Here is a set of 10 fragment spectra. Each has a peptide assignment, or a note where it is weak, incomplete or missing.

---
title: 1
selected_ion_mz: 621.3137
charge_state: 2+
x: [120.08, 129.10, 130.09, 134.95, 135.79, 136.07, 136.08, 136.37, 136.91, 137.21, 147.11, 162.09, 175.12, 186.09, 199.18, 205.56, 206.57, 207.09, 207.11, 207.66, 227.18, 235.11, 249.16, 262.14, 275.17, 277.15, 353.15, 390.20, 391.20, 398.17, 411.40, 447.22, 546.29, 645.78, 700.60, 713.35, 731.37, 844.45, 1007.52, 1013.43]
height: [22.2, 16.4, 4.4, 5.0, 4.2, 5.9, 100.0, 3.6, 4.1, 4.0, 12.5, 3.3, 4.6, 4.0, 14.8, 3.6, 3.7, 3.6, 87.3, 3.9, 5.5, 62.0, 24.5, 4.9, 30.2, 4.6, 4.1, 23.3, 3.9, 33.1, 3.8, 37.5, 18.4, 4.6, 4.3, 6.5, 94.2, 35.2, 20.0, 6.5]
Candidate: SFYLGQVGN[Deamidated]GAK, confident, 99%
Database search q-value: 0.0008
Labelled peaks: 147.11: y1 | 275.17: y3 | 390.20: y4 | 447.22: y5 | 546.29: y6 | 731.37: y8 | 844.45: y9 | 1007.52: y10 | 235.11: b2 | 398.17: b3 | 129.10: y1-H2O | 130.09: y1-NH3 | 207.11: a2 | 186.09: int. GQ | 249.16: int. YL-CO | 277.15: int. YL | 120.08: immonium F | 136.08: immonium Y

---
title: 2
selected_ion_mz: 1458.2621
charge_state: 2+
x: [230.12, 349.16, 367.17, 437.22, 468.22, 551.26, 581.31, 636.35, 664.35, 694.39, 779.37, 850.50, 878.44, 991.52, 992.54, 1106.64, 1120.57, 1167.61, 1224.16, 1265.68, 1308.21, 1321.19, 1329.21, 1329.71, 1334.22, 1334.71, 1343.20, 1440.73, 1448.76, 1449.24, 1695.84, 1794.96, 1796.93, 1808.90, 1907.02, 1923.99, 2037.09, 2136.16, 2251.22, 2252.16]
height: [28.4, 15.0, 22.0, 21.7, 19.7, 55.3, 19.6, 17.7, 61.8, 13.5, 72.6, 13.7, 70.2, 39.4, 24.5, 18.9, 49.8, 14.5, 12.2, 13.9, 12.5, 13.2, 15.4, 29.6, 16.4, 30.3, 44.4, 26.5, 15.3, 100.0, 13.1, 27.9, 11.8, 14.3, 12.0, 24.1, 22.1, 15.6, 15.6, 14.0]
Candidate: IC[Carbamidomethyl]VPGPIIEALSSTTLSGAGEASVHRHR, doubtful, 35%; else something else, leaning, 65%
Labelled peaks: 991.52: y8 | 850.50: b8 | 1796.93: b18 | 1907.02: b20-H2O | 1449.24: precursor-H2O++

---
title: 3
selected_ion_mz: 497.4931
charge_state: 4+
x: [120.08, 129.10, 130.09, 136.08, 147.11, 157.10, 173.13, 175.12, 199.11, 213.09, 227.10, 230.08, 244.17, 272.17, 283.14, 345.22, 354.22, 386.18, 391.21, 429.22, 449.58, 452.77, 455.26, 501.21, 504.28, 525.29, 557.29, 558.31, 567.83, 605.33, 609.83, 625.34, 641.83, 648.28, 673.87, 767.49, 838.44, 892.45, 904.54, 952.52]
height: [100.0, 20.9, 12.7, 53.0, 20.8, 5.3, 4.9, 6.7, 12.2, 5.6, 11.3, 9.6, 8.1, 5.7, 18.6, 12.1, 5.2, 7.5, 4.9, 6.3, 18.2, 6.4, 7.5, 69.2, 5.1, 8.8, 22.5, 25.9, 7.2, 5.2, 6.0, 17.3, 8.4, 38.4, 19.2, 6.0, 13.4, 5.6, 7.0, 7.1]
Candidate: RNDDFPEPSGYMK[Carbamidomethyl]FVK, doubtful, 25%; else RNDDFPEPSGYM[Carbamidomethyl]KFVK, doubtful, 10%; else something else, leaning, 65%
These differ only in where the modification sits.
Labelled peaks, taking the likeliest candidate: 147.11: y1 | 557.29: y9++ | 386.18: b3 | 501.21: b4 | 648.28: b5 | 129.10: y1-H2O | 130.09: y1-NH3 | 199.11: int. PE-CO | 227.10: int. PE | 230.08: int. ND | 120.08: immonium F | 136.08: immonium Y

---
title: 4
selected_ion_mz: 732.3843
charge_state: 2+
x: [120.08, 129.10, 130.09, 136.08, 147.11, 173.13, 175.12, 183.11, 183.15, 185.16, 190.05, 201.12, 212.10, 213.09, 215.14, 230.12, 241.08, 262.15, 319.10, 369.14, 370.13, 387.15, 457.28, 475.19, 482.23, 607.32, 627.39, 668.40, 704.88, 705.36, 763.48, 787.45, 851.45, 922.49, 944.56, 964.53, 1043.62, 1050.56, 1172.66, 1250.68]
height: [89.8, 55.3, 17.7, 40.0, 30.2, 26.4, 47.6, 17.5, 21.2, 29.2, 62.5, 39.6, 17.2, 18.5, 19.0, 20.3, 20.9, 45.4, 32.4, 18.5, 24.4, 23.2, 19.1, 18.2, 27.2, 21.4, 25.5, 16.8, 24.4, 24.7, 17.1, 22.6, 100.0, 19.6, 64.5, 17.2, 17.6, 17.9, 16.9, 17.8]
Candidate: QEEIIPFFQNAK, fairly confident, 90%
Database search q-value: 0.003
Labelled peaks: 147.11: y1 | 607.32: y5 | 851.45: y7 | 964.53: y8 | 387.15: b3 | 129.10: y1-H2O | 130.09: y1-NH3 | 201.12: y2-NH3 | 241.08: b2-NH3 | 369.14: b3-H2O | 370.13: b3-NH3 | 482.23: b4-H2O | 230.12: a2 | 120.08: immonium F

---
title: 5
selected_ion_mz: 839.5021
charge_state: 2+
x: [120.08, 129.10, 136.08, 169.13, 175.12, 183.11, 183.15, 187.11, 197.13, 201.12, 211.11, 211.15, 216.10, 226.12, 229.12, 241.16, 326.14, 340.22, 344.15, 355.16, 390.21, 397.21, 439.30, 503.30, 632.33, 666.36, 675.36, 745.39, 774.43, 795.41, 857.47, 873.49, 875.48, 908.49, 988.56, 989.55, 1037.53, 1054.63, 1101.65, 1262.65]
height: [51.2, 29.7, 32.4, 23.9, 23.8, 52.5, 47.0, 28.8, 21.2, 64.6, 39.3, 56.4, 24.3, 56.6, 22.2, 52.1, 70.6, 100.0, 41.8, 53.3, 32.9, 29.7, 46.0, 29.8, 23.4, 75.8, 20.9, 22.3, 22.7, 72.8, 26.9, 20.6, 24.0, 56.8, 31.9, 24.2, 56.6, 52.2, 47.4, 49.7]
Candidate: [Formyl]-VLVVANPANTNALILK, tentative, 40%; else something else, tentative, 60%
Labelled peaks: 1054.63: y10 | 241.16: b2 | 340.22: b3 | 439.30: b4 | 129.10: y1-H2O | 989.55: b10-H2O

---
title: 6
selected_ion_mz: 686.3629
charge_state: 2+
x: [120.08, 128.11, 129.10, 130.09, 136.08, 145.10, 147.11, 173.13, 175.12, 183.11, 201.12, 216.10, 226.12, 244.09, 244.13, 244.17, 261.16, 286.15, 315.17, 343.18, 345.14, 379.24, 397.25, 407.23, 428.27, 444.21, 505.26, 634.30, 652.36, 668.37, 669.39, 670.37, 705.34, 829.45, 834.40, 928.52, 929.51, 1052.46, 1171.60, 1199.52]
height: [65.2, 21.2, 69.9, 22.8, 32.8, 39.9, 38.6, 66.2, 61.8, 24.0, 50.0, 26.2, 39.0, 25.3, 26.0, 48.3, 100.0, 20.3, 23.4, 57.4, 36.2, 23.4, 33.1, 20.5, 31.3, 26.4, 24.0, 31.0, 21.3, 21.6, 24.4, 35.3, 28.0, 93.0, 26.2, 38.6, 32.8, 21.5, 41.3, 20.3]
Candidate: VTGGEVGAAS[Formyl]SLAPK, doubtful, 20%; else VTGGEVGAASS[Formyl]LAPK, doubtful, 20%; else something else, tentative, 60%
These differ only in where the modification sits.
Labelled peaks, taking the likeliest candidate: 147.11: y1 | 244.17: y2 | 829.45: y9 | 928.52: y10 | 1171.60: y13 | 201.12: b2 | 315.17: b4 | 444.21: b5 | 129.10: y1-H2O | 130.09: y1-NH3 | 183.11: b2-H2O | 173.13: a2 | 216.10: int. TGG | 244.09: int. GGE | 345.14: int. TGGE

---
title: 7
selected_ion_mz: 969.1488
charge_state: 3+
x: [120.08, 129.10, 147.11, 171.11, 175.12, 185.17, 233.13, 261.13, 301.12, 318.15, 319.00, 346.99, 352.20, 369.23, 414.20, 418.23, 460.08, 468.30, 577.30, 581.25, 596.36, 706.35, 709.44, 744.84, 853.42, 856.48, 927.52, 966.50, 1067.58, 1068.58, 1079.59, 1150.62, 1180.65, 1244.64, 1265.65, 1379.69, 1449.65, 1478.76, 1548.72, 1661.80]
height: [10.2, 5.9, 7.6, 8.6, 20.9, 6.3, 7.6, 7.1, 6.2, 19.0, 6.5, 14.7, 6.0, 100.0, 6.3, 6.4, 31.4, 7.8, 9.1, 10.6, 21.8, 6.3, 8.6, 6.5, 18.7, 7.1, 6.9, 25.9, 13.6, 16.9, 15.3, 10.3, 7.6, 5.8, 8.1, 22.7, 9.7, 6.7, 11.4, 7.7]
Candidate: FIPS[Formyl]NTFAHYDQVLDTTAM[Oxidation]LGAVPPR, doubtful, 20%; else [Formyl]-FIPSNTFAHYDQVLDTTAM[Oxidation]LGAVPPR, doubtful, 10%; else FIPSNT[Formyl]FAHYDQVLDTTAM[Oxidation]LGAVPPR, doubtful, 5%; else something else, leaning, 65%
These differ only in where the modification sits.
Labelled peaks, taking the likeliest candidate: 175.12: y1 | 369.23: y3 | 468.30: y4 | 596.36: y6 | 709.44: y7 | 856.48: y8 | 927.52: y9 | 1244.64: y12 | 1379.69: y25++ | 1449.65: b12 | 1548.72: b13 | 1661.80: b14 | 352.20: y3-NH3 | 1180.65: y12-CH4SO | 171.11: int. LG | 233.13: int. M[Oxidation]L-CO | 261.13: int. M[Oxidation]L | 318.15: int. M[Oxidation]LG | 120.08: immonium F

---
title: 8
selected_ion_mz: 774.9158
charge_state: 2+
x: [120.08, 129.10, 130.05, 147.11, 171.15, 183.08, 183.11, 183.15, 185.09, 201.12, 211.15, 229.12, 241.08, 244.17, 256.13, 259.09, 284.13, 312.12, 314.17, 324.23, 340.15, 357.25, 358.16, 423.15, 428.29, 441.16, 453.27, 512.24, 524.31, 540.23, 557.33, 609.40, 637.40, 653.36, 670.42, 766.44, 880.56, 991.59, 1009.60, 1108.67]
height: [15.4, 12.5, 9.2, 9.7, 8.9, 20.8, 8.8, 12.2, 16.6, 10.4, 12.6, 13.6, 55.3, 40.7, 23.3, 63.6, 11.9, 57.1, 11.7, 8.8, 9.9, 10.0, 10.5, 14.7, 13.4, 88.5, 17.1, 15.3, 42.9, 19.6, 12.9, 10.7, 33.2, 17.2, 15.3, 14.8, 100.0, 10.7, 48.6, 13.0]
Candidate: EAE[Dehydrated]EVEPILEALPK, doubtful, 35%; else E[Dehydrated]AEEVEPILEALPK, doubtful, 30%; else EAEE[Dehydrated]VEPILEALPK, doubtful, 25%
These differ only in where the modification sits.
Labelled peaks, taking the likeliest candidate: 147.11: y1 | 244.17: y2 | 357.25: y3 | 428.29: y4 | 557.33: y5 | 670.42: y6 | 880.56: y8 | 1009.60: y9 | 1108.67: y10 | 312.12: b3 | 441.16: b4 | 540.23: b5 | 129.10: y1-H2O | 991.59: y9-H2O | 183.08: b2-H2O | 423.15: b4-H2O | 284.13: a3 | 512.24: a5 | 183.15: int. PI-CO | 201.12: int. EV-CO | 211.15: int. PI | 229.12: int. EV | 241.08: int. E[Dehydrated]E | 314.17: int. LEA | 324.23: int. PIL | 340.15: int. E[Dehydrated]EV | 358.16: int. EVE | 453.27: int. EPIL | 524.31: int. PILEA | 637.40: int. PILEAL

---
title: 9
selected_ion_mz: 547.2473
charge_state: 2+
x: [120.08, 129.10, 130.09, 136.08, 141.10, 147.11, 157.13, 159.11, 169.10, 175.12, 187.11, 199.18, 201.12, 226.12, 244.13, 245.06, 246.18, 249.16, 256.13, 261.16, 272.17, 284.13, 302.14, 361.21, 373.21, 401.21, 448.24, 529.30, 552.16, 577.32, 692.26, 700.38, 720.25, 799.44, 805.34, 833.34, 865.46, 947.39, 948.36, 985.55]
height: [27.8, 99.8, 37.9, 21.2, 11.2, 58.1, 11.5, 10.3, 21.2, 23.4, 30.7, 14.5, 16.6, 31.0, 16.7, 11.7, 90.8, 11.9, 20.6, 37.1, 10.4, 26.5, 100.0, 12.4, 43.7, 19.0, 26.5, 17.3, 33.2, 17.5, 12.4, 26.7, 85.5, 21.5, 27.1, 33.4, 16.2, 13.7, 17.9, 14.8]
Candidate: M[Oxidation]D[Dehydrated]C[Carbamidomethyl]FPALNK, fairly confident, 90%
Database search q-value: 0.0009
Labelled peaks: 147.11: y1 | 261.16: y2 | 245.06: b2 | 552.16: b4 | 720.25: b6 | 833.34: b7 | 947.39: b8 | 129.10: y1-H2O | 130.09: y1-NH3 | 244.13: y2-NH3 | 692.26: a6 | 805.34: a7 | 120.08: immonium F

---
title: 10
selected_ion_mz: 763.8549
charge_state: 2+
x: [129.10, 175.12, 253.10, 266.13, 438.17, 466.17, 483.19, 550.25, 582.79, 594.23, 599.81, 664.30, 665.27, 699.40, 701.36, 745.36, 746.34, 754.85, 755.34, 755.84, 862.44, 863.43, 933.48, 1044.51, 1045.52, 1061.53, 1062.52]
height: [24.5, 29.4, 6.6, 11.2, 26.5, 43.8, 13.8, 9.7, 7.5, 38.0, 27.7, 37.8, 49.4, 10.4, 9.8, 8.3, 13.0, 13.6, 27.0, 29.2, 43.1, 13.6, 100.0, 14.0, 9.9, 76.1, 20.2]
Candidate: [Formyl]-NADHQAVVNSNSSR, fairly confident, 85%; else something else, doubtful, 15%
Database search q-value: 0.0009
Labelled peaks: 175.12: y1 | 550.25: y5 | 664.30: y6 | 862.44: y8 | 933.48: y9 | 1061.53: y10 | 599.81: y11++ | 466.17: b4 | 594.23: b5 | 665.27: b6 | 745.36: y7-H2O | 1044.51: y10-NH3 | 438.17: a4 | 754.85: precursor-H2O++ | 755.34: precursor-NH3++ | 253.10: int. DH | 266.13: int. HQ | 755.84: precursor-NH3++ 13C

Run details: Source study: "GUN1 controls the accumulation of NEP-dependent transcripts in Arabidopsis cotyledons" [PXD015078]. Sample species: Arabidopsis thaliana. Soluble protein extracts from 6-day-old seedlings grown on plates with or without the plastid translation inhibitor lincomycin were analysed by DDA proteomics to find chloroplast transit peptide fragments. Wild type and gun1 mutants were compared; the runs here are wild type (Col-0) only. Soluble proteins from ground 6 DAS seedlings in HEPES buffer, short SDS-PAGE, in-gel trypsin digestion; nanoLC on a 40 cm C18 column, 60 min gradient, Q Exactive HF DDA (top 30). enzyme=trypsin.